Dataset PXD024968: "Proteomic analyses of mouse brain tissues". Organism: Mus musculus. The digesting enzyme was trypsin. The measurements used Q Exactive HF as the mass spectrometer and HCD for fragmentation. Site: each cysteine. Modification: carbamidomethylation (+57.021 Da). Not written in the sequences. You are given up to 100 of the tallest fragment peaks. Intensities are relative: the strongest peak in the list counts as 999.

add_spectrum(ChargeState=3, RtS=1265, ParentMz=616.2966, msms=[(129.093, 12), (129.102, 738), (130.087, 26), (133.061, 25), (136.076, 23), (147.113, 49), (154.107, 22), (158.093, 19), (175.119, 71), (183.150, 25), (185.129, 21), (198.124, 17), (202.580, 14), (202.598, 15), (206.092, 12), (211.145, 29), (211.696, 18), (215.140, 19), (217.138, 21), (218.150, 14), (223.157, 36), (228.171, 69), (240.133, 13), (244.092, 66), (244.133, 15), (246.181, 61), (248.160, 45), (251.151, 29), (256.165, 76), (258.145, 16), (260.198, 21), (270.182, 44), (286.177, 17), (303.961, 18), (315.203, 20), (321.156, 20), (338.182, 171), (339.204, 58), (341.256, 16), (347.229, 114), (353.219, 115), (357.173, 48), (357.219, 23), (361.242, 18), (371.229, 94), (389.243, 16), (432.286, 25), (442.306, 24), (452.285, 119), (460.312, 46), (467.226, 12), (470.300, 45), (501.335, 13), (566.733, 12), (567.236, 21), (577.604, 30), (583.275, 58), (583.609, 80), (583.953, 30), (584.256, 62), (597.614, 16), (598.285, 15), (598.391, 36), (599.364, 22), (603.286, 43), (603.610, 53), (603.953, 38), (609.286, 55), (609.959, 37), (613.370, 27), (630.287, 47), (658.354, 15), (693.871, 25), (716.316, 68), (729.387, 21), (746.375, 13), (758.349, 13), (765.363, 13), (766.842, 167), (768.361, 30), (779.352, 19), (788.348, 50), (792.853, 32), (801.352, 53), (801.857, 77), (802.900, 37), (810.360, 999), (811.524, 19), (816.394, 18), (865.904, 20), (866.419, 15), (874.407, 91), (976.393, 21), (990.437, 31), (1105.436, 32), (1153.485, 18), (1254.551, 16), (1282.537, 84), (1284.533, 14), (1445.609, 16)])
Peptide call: VKSTGLREGCEYEYR (confidence 99%)
Modifications: only the fixed ones
Calculated mass: 1845.8679 Da
Mass error: +0.0 ppm
Cleavages seen: 10 of 14
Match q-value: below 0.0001
Precursor neutral mass: 1845.868 Da
Order not fixed by the main ion series: G5-R7, G9-E11
Peak identities:
m/z 810.360: y13++
m/z 338.182: y2+
m/z 766.842: y12++
m/z 874.407: y14++
m/z 583.609: y14+++ isotope
m/z 801.857: y13-NH3++
m/z 175.119: y1+
m/z 228.171: b2+
m/z 716.316: y11++
m/z 583.275: y14+++
m/z 801.352: y13-H2O++
m/z 630.287: y4+
m/z 1105.436: y8+
m/z 211.145: b2-NH3+
m/z 136.076: Y immonium
m/z 976.393: y7+
m/z 865.904: y14-NH3++
m/z 315.203: b3+
m/z 321.156: y2-NH3+
m/z 158.093: y1-NH3+
m/z 467.226: y3+